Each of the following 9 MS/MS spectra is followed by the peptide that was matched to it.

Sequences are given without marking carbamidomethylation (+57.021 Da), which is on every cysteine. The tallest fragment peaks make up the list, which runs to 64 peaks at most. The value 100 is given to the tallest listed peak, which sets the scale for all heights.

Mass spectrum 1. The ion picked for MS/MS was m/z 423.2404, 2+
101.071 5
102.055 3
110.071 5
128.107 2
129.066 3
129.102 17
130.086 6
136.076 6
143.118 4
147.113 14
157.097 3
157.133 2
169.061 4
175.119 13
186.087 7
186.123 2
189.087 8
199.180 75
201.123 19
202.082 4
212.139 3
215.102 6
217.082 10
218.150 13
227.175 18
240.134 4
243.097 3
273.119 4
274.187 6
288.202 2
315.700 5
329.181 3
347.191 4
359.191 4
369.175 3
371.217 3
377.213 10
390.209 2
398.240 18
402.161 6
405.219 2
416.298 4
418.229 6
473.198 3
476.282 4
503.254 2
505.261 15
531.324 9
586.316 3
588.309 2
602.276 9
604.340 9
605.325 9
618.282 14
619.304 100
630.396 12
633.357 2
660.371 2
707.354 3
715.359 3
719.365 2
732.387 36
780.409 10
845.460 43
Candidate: LLNSAEAK (confidence 99%)
Molecular formula: C36H64N10O13
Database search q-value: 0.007
Observed mass: 844.466 Da
Assignments:
101.071 5 unassigned
102.055 3 imm. E
110.071 5 unassigned
128.107 2 unassigned
129.066 3 unassigned
129.102 17 y1-H2O
130.086 6 y1-NH3
136.076 6 unassigned
143.118 4 unassigned
147.113 14 y1
157.097 3 unassigned
157.133 2 unassigned
169.061 4 unassigned
175.119 13 unassigned
186.087 7 unassigned
186.123 2 unassigned
189.087 8 unassigned
199.180 75 a2
201.123 19 y2-NH3
202.082 4 int NS
212.139 3 unassigned
215.102 6 unassigned
217.082 10 unassigned
218.150 13 y2
227.175 18 b2
240.134 4 unassigned
243.097 3 unassigned
273.119 4 int NSA
274.187 6 unassigned
288.202 2 unassigned
315.700 5 unassigned
329.181 3 y3-H2O
347.191 4 y3
359.191 4 unassigned
369.175 3 unassigned
371.217 3 unassigned
377.213 10 unassigned
390.209 2 unassigned
398.240 18 unassigned
402.161 6 int NSAE
405.219 2 unassigned
416.298 4 unassigned
418.229 6 y4
473.198 3 unassigned
476.282 4 unassigned
503.254 2 unassigned
505.261 15 y5
531.324 9 unassigned
586.316 3 unassigned
588.309 2 unassigned
602.276 9 y6-NH3
604.340 9 unassigned
605.325 9 unassigned
618.282 14 unassigned
619.304 100 y6
630.396 12 unassigned
633.357 2 unassigned
660.371 2 unassigned
707.354 3 unassigned
715.359 3 y7-NH3
719.365 2 unassigned
732.387 36 y7
780.409 10 unassigned
845.460 43 unassigned

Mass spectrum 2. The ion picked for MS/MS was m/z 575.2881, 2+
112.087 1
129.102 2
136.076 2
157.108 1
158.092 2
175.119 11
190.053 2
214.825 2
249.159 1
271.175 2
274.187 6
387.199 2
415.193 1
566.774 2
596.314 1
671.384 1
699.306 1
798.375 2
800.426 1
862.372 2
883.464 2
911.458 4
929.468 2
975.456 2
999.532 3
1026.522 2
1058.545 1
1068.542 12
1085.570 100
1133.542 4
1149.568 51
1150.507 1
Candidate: REEM(+15.99)SNVLR (confidence 90%)
Molecular formula: C45H80N16O17S
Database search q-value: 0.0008
Observed mass: 1148.562 Da
Assignments:
112.087 1 imm. R-NH3
129.102 2 unassigned
136.076 2 unassigned
157.108 1 y1-H2O
158.092 2 y1-NH3
175.119 11 y1
190.053 2 unassigned
214.825 2 unassigned
249.159 1 unassigned
271.175 2 y2-NH3
274.187 6 unassigned
387.199 2 a3
415.193 1 b3
566.774 2 precursor-NH3^2+
596.314 1 unassigned
671.384 1 y6-CH4SO
699.306 1 b6-CH4SO
798.375 2 b7-CH4SO
800.426 1 y7-CH4SO
862.372 2 b7
883.464 2 unassigned
911.458 4 b8-CH4SO
929.468 2 y8-CH4SO
975.456 2 b8
999.532 3 unassigned
1026.522 2 unassigned
1058.545 1 unassigned
1068.542 12 unassigned
1085.570 100 unassigned
1133.542 4 unassigned
1149.568 51 precursor
1150.507 1 unassigned

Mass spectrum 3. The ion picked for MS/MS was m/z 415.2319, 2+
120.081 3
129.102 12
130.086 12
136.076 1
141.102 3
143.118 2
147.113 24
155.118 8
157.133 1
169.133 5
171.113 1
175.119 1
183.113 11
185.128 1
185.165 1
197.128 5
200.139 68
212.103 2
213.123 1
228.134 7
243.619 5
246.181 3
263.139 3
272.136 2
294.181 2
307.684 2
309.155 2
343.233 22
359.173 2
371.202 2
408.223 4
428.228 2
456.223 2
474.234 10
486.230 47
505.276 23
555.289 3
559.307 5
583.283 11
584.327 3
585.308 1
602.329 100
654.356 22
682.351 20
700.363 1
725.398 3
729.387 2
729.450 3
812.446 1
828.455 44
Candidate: NLPPNFK (confidence 95%)
Molecular formula: C39H60N10O10
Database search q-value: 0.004
Observed mass: 828.449 Da
Assignments:
120.081 3 imm. F
129.102 12 y1-H2O
130.086 12 y1-NH3
136.076 1 unassigned
141.102 3 unassigned
143.118 2 unassigned
147.113 24 y1
155.118 8 unassigned
157.133 1 unassigned
169.133 5 unassigned
171.113 1 unassigned
175.119 1 unassigned
183.113 11 unassigned
185.128 1 unassigned
185.165 1 unassigned
197.128 5 unassigned
200.139 68 a2
212.103 2 int PN
213.123 1 unassigned
228.134 7 b2
243.619 5 unassigned
246.181 3 unassigned
263.139 3 unassigned
272.136 2 unassigned
294.181 2 y2
307.684 2 unassigned
309.155 2 int PPN
343.233 22 unassigned
359.173 2 int PNF
371.202 2 unassigned
408.223 4 y3
428.228 2 unassigned
456.223 2 int PPNF
474.234 10 unassigned
486.230 47 unassigned
505.276 23 y4
555.289 3 unassigned
559.307 5 unassigned
583.283 11 unassigned
584.327 3 unassigned
585.308 1 y5-NH3
602.329 100 y5
654.356 22 unassigned
682.351 20 unassigned
700.363 1 unassigned
725.398 3 unassigned
729.387 2 unassigned
729.450 3 unassigned
812.446 1 unassigned
828.455 44 unassigned

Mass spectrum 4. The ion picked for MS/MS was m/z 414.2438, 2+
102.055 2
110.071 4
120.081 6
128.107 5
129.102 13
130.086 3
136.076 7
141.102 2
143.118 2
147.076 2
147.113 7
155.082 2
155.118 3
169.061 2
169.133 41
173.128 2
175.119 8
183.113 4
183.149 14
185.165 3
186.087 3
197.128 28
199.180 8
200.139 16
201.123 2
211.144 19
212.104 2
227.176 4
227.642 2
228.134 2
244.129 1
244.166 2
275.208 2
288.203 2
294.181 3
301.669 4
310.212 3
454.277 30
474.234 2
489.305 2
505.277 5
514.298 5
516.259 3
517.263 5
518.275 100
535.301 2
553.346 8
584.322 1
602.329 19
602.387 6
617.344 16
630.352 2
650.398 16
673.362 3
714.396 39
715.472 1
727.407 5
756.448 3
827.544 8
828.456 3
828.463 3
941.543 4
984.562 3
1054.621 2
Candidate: IPVPVM(+15.99)R (confidence 90%)
Molecular formula: C37H66N10O9S
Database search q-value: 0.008
Observed mass: 826.473 Da
Assignments:
102.055 2 unassigned
110.071 4 unassigned
120.081 6 unassigned
128.107 5 unassigned
129.102 13 unassigned
130.086 3 unassigned
136.076 7 unassigned
141.102 2 unassigned
143.118 2 unassigned
147.076 2 unassigned
147.113 7 unassigned
155.082 2 unassigned
155.118 3 unassigned
169.061 2 unassigned
169.133 41 unassigned
173.128 2 unassigned
175.119 8 y1
183.113 4 unassigned
183.149 14 a2
185.165 3 unassigned
186.087 3 unassigned
197.128 28 unassigned
199.180 8 unassigned
200.139 16 unassigned
201.123 2 unassigned
211.144 19 b2
212.104 2 unassigned
227.176 4 unassigned
227.642 2 unassigned
228.134 2 unassigned
244.129 1 unassigned
244.166 2 unassigned
275.208 2 unassigned
288.203 2 unassigned
294.181 3 int PVP
301.669 4 unassigned
310.212 3 b3
454.277 30 y4-CH4SO
474.234 2 unassigned
489.305 2 unassigned
505.277 5 unassigned
514.298 5 unassigned
516.259 3 unassigned
517.263 5 unassigned
518.275 100 y4
535.301 2 unassigned
553.346 8 y5-CH4SO
584.322 1 unassigned
602.329 19 unassigned
602.387 6 unassigned
617.344 16 y5
630.352 2 unassigned
650.398 16 y6-CH4SO
673.362 3 unassigned
714.396 39 y6
715.472 1 unassigned
727.407 5 unassigned
756.448 3 unassigned
827.544 8 unassigned
828.456 3 unassigned
828.463 3 unassigned
941.543 4 unassigned
984.562 3 unassigned
1054.621 2 unassigned

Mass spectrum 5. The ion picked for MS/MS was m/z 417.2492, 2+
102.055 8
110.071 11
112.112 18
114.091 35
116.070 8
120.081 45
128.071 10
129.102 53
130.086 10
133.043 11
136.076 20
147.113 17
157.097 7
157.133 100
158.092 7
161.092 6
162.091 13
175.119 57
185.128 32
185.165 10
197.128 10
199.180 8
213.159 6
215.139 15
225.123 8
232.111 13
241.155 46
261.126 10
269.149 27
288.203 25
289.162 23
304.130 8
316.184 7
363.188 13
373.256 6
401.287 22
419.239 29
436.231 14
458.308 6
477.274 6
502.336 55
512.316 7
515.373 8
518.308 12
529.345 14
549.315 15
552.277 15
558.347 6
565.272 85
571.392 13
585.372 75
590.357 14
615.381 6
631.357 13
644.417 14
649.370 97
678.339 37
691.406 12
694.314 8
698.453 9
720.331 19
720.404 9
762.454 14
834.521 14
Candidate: ALM(+15.99)TLLR (confidence 99%)
Molecular formula: C36H68N10O10S
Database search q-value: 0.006
Observed mass: 832.484 Da
Assignments:
102.055 8 unassigned
110.071 11 unassigned
112.112 18 unassigned
114.091 35 unassigned
116.070 8 unassigned
120.081 45 unassigned
128.071 10 unassigned
129.102 53 unassigned
130.086 10 unassigned
133.043 11 unassigned
136.076 20 unassigned
147.113 17 unassigned
157.097 7 unassigned
157.133 100 a2
158.092 7 y1-NH3
161.092 6 unassigned
162.091 13 unassigned
175.119 57 y1
185.128 32 b2
185.165 10 unassigned
197.128 10 unassigned
199.180 8 unassigned
213.159 6 unassigned
215.139 15 unassigned
225.123 8 unassigned
232.111 13 unassigned
241.155 46 unassigned
261.126 10 unassigned
269.149 27 unassigned
288.203 25 y2
289.162 23 unassigned
304.130 8 unassigned
316.184 7 y5-H2O^2+
363.188 13 unassigned
373.256 6 unassigned
401.287 22 y3
419.239 29 unassigned
436.231 14 unassigned
458.308 6 unassigned
477.274 6 unassigned
502.336 55 y4
512.316 7 unassigned
515.373 8 unassigned
518.308 12 unassigned
529.345 14 unassigned
549.315 15 unassigned
552.277 15 unassigned
558.347 6 unassigned
565.272 85 unassigned
571.392 13 unassigned
585.372 75 y5-CH4SO
590.357 14 unassigned
615.381 6 unassigned
631.357 13 y5-H2O
644.417 14 unassigned
649.370 97 y5
678.339 37 unassigned
691.406 12 unassigned
694.314 8 unassigned
698.453 9 y6-CH4SO
720.331 19 unassigned
720.404 9 unassigned
762.454 14 y6
834.521 14 unassigned

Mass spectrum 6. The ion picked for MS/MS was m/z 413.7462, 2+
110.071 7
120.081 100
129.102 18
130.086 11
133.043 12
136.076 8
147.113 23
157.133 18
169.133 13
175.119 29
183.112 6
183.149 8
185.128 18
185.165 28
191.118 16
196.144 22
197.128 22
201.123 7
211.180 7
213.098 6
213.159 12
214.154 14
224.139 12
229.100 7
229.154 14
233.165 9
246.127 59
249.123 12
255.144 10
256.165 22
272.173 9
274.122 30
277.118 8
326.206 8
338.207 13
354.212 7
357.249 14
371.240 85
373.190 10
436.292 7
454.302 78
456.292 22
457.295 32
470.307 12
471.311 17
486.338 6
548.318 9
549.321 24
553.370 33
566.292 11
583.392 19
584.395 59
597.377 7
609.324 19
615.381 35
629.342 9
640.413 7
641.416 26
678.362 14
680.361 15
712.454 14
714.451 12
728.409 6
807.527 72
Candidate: CLVPPLK (confidence 90%)
Molecular formula: C38H67N9O9S
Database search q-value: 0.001
Observed mass: 825.478 Da
Assignments:
110.071 7 unassigned
120.081 100 unassigned
129.102 18 y1-H2O
130.086 11 y1-NH3
133.043 12 a1
136.076 8 unassigned
147.113 23 y1
157.133 18 unassigned
169.133 13 unassigned
175.119 29 unassigned
183.112 6 unassigned
183.149 8 unassigned
185.128 18 unassigned
185.165 28 unassigned
191.118 16 unassigned
196.144 22 unassigned
197.128 22 unassigned
201.123 7 unassigned
211.180 7 unassigned
213.098 6 unassigned
213.159 12 unassigned
214.154 14 unassigned
224.139 12 unassigned
229.100 7 unassigned
229.154 14 unassigned
233.165 9 unassigned
246.127 59 a2
249.123 12 unassigned
255.144 10 unassigned
256.165 22 unassigned
272.173 9 unassigned
274.122 30 b2
277.118 8 unassigned
326.206 8 unassigned
338.207 13 unassigned
354.212 7 unassigned
357.249 14 y3
371.240 85 unassigned
373.190 10 b3
436.292 7 y4-H2O
454.302 78 y4
456.292 22 unassigned
457.295 32 unassigned
470.307 12 unassigned
471.311 17 unassigned
486.338 6 unassigned
548.318 9 unassigned
549.321 24 unassigned
553.370 33 y5
566.292 11 unassigned
583.392 19 unassigned
584.395 59 unassigned
597.377 7 unassigned
609.324 19 unassigned
615.381 35 unassigned
629.342 9 unassigned
640.413 7 unassigned
641.416 26 unassigned
678.362 14 unassigned
680.361 15 unassigned
712.454 14 unassigned
714.451 12 unassigned
728.409 6 unassigned
807.527 72 unassigned

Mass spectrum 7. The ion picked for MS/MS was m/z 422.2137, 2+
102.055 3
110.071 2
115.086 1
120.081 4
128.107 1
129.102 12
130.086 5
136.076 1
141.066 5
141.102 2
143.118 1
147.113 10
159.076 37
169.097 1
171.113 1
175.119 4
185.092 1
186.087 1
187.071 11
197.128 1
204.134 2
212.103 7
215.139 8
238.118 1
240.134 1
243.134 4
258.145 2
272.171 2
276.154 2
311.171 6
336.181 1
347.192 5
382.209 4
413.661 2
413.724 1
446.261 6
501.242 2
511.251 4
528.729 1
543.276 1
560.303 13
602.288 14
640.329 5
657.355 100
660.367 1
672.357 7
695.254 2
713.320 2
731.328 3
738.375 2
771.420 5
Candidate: DAPNVAEK (confidence 99%)
Molecular formula: C35H58N10O14
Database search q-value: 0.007
Observed mass: 842.413 Da
Assignments:
102.055 3 imm. E
110.071 2 unassigned
115.086 1 unassigned
120.081 4 unassigned
128.107 1 unassigned
129.102 12 y1-H2O
130.086 5 y1-NH3
136.076 1 unassigned
141.066 5 unassigned
141.102 2 int AP-CO
143.118 1 int VA-CO
147.113 10 y1
159.076 37 a2
169.097 1 int AP
171.113 1 int VA
175.119 4 unassigned
185.092 1 unassigned
186.087 1 unassigned
187.071 11 b2
197.128 1 unassigned
204.134 2 unassigned
212.103 7 int PN
215.139 8 unassigned
238.118 1 unassigned
240.134 1 unassigned
243.134 4 unassigned
258.145 2 y2-H2O
272.171 2 unassigned
276.154 2 y2
311.171 6 int PNV
336.181 1 unassigned
347.192 5 y3
382.209 4 int APNV
413.661 2 unassigned
413.724 1 unassigned
446.261 6 y4
501.242 2 unassigned
511.251 4 int PNVAE
528.729 1 unassigned
543.276 1 y5-NH3
560.303 13 y5
602.288 14 unassigned
640.329 5 y6-NH3
657.355 100 y6
660.367 1 unassigned
672.357 7 unassigned
695.254 2 unassigned
713.320 2 unassigned
731.328 3 unassigned
738.375 2 unassigned
771.420 5 unassigned

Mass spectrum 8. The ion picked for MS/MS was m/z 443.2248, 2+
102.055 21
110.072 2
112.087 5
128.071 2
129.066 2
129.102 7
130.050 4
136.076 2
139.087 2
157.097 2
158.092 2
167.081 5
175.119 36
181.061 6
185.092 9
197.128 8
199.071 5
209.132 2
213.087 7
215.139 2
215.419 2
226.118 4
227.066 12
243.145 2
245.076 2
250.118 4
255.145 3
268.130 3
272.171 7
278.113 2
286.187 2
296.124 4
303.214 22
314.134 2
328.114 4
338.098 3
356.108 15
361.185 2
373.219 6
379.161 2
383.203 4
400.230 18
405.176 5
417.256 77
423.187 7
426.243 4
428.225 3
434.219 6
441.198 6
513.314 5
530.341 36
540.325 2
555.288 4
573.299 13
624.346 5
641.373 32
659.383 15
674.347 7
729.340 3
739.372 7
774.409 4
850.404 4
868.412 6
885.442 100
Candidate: (-17.03)-QDEINKR (confidence 99%)
Molecular formula: C36H60N12O14
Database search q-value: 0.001
Observed mass: 884.435 Da
Assignments:
102.055 21 imm. E
110.072 2 unassigned
112.087 5 imm. R-NH3
128.071 2 unassigned
129.066 2 unassigned
129.102 7 unassigned
130.050 4 unassigned
136.076 2 unassigned
139.087 2 unassigned
157.097 2 unassigned
158.092 2 y1-NH3
167.081 5 unassigned
175.119 36 y1
181.061 6 unassigned
185.092 9 unassigned
197.128 8 unassigned
199.071 5 a2
209.132 2 unassigned
213.087 7 unassigned
215.139 2 unassigned
215.419 2 unassigned
226.118 4 unassigned
227.066 12 b2
243.145 2 int NK
245.076 2 int DE
250.118 4 unassigned
255.145 3 unassigned
268.130 3 unassigned
272.171 7 unassigned
278.113 2 unassigned
286.187 2 y2-NH3
296.124 4 unassigned
303.214 22 y2
314.134 2 unassigned
328.114 4 a3
338.098 3 b3-H2O
356.108 15 b3
361.185 2 unassigned
373.219 6 unassigned
379.161 2 unassigned
383.203 4 unassigned
400.230 18 y3-NH3
405.176 5 unassigned
417.256 77 y3
423.187 7 unassigned
426.243 4 unassigned
428.225 3 unassigned
434.219 6 precursor-H2O^2+
441.198 6 unassigned
513.314 5 y4-NH3
530.341 36 y4
540.325 2 unassigned
555.288 4 unassigned
573.299 13 unassigned
624.346 5 unassigned
641.373 32 y5-H2O
659.383 15 y5
674.347 7 unassigned
729.340 3 unassigned
739.372 7 unassigned
774.409 4 y6
850.404 4 unassigned
868.412 6 unassigned
885.442 100 precursor

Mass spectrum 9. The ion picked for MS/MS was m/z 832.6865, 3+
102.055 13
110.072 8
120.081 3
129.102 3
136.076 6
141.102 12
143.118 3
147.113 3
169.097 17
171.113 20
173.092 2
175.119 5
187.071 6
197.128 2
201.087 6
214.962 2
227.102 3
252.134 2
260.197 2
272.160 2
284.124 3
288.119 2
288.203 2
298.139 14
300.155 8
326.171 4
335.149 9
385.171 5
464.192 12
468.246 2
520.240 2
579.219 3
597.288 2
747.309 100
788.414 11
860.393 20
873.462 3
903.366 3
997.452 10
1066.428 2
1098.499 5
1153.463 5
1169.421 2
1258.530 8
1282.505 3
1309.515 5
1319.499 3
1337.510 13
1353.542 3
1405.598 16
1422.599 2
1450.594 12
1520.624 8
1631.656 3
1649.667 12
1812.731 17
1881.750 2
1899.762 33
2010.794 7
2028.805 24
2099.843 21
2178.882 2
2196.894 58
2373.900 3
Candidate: LGEPAESYEDFCTHLPADECR (confidence 99%)
Molecular formula: C105H154N28O39S2
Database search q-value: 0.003
Observed mass: 2495.038 Da
Assignments:
102.055 13 imm. E
110.072 8 imm. H
120.081 3 imm. F
129.102 3 unassigned
136.076 6 imm. Y
141.102 12 int PA-CO
143.118 3 a2
147.113 3 unassigned
169.097 17 int PA
171.113 20 b2
173.092 2 int AE-CO
175.119 5 y1
187.071 6 int GE
197.128 2 unassigned
201.087 6 int AE
214.962 2 unassigned
227.102 3 int EP
252.134 2 unassigned
260.197 2 unassigned
272.160 2 a3
284.124 3 int GEP
288.119 2 int AES
288.203 2 unassigned
298.139 14 int EPA
300.155 8 b3
326.171 4 unassigned
335.149 9 y2
385.171 5 int PAES
464.192 12 y3
468.246 2 b5
520.240 2 unassigned
579.219 3 y4
597.288 2 b6
747.309 100 y6
788.414 11 unassigned
860.393 20 y7
873.462 3 unassigned
903.366 3 unassigned
997.452 10 y8
1066.428 2 unassigned
1098.499 5 y9
1153.463 5 unassigned
1169.421 2 unassigned
1258.530 8 y10
1282.505 3 unassigned
1309.515 5 unassigned
1319.499 3 unassigned
1337.510 13 unassigned
1353.542 3 unassigned
1405.598 16 y11
1422.599 2 unassigned
1450.594 12 unassigned
1520.624 8 y12
1631.656 3 y13-H2O
1649.667 12 y13
1812.731 17 y14
1881.750 2 y15-H2O
1899.762 33 y15
2010.794 7 y16-H2O
2028.805 24 y16
2099.843 21 y17
2178.882 2 y18-H2O
2196.894 58 y18
2373.900 3 unassigned

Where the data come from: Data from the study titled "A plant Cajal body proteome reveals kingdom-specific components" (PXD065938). The material is from Nicotiana benthamiana. Enzyme: trypsin. Charge deconvolution was applied to those fragments whose charge was readable.